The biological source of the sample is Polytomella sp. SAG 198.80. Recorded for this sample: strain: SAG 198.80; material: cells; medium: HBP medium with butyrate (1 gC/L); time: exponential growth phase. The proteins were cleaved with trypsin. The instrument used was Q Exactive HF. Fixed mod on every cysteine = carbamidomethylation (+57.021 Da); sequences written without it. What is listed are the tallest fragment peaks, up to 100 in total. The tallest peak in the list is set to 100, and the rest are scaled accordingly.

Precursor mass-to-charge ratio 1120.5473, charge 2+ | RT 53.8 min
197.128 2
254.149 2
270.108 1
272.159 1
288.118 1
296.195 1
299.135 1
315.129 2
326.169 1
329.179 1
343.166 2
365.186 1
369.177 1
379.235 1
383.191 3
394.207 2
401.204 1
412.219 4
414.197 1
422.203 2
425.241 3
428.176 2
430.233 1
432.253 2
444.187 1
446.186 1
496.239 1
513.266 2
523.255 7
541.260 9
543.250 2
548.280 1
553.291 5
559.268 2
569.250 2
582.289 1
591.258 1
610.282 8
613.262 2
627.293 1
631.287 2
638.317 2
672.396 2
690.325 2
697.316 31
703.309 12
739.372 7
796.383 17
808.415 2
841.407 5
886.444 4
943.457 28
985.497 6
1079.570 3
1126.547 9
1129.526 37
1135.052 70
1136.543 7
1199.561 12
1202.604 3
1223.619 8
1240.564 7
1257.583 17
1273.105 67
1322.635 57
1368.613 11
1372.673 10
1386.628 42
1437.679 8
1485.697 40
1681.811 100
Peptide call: SALGTEPVVEQWFVSSTGSMK
Conf.: 0.99
PTMs: none | Theoretical neutral mass: 2239.0831 Da | Precursor mass error: -1.4 ppm | Share of listed intensity explained: 56% | Bonds covered: 15 of 20 | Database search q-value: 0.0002 | Observed mass: 2239.080 Da | Residues the ladder does not order: S1-L3, P7-V8, S19-K21
Fragment annotation: 197.128 PV internal, 254.149 b3-H2O, 270.108 GTE-H2O internal, 272.159 b3, 288.118 GTE internal, 296.195 PVV internal, 326.169 EPV internal, 329.179 b4, 365.186 y3, 401.204 LGTE internal, 412.219 b5-H2O, 422.203 y4, 430.233 b5, 444.187 EQW internal, 523.255 y5, 541.260 b6-H2O, 543.250 VEQW internal, 553.291 PVVEQ internal, 559.268 b6, 610.282 y6, 638.317 b7-H2O, 697.316 y7, 739.372 PVVEQW internal, 796.383 y8, 841.407 y15²⁺, 943.457 y9, 1129.526 y10, 1240.564 y11-NH3, 1257.583 y11, 1368.613 y12-H2O, 1386.628 y12, 1485.697 y13, 1681.811 y15